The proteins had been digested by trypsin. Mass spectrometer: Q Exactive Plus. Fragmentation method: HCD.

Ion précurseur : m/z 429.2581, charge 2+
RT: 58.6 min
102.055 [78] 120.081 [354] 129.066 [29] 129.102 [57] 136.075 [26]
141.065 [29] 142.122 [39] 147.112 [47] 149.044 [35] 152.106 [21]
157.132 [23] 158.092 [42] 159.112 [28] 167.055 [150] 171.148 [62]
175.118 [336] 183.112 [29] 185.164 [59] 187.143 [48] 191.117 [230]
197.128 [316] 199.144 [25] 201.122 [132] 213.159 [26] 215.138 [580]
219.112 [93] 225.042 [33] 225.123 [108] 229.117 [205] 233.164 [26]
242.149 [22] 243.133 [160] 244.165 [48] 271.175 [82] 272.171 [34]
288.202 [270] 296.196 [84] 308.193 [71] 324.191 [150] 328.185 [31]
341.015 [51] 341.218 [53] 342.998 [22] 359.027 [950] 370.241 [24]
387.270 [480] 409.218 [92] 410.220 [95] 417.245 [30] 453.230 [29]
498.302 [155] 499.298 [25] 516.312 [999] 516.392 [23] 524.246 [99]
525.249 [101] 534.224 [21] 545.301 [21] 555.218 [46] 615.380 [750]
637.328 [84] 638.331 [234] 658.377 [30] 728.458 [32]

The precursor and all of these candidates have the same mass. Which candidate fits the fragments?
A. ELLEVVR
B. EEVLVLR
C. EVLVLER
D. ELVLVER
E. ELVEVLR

(E)

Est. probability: 99%
Ion assignments:
175.118  y1+
288.202  y2+
387.270  y3+
516.312  y4+
615.380  y5+
308.193  y5++
728.458  y6+
243.133  b2+
158.092  y1-NH3+
271.175  y2-NH3+
370.241  y3-NH3+
498.302  y4-H2O+
225.123  b2-H2O+
324.191  b3-H2O+
453.230  b4-H2O+
102.055  a1+
215.138  a2+
185.164  int(LV-CO)
201.122  int(VE-CO)
213.159  int(LV)
229.117  int(VE)
328.185  int(VEV)